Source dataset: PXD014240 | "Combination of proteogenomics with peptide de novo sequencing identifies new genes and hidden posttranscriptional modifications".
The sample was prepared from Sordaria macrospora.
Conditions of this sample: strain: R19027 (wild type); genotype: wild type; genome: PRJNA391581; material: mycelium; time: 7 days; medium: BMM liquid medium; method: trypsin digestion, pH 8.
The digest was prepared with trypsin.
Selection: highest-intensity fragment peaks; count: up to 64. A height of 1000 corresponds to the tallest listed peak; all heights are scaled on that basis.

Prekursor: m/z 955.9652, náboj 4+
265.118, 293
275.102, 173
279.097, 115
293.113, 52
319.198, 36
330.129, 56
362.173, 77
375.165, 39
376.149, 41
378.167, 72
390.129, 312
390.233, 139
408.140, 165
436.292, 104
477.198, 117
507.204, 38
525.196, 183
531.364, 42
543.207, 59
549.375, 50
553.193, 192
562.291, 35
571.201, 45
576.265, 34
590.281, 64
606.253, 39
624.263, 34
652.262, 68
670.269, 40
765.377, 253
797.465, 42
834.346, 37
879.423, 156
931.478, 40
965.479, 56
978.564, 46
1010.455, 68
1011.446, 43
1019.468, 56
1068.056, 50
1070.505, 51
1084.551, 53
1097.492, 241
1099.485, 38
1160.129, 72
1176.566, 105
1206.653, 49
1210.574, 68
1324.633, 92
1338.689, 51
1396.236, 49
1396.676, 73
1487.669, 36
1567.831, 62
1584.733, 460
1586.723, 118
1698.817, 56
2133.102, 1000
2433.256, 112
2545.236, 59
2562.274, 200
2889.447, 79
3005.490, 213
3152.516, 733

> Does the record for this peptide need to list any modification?
Modifications to report: none.

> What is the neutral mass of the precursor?
Take the m/z, subtract 1.00728, multiply what remains by 4, and you get 3819.832 Da.

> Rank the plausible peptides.
EYDYVFDVDIEDGKPPLKLPYNLSMNPYDAATK (0.99)

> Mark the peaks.
2133.102: y19+; 1584.733: y14+; 390.129: b3-H2O+; 265.118: a2+; 765.377: y7+; 1097.492: y10+; 2562.274: y23+; 553.193: b4-H2O+; 275.102: b2-H2O+; 408.140: b3+; 879.423: y8+; 390.233: y4+; 477.198: int(FDVD); 279.097: int(YD); 2433.256: y22+; 436.292: int(KPPL); 1324.633: y12+; 2889.447: y26+; 362.173: int(VFD); 378.167: int(DYV); 652.262: b5-H2O+; 1010.455: y9+; 1210.574: y11+; 543.207: a4+; 2545.236: y23-NH3+; 1698.817: y30-NH3++; 330.129: int(DVD); 293.113: b2+; 549.375: int(PPLKL); 571.201: b4+; 376.149: int(PYD); 670.269: b5+; 375.165: int(PYN); 319.198: y3+; 1487.669: y13+

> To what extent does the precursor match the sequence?
The calculated m/z equals 955.9630; accordingly, the error equals +2.3 ppm.

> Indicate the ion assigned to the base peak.
m/z 2133.102 corresponds to y19+, i.e. the last 19 residues (PPLKLPYNLSMNPYDAATK), charge 1+.

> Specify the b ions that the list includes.
b2, b3, b4 and b5.

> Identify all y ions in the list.
y3, y4, y7, y8, y9, y10, y11, y12, y13, y14, y19, y22, y23 and y26.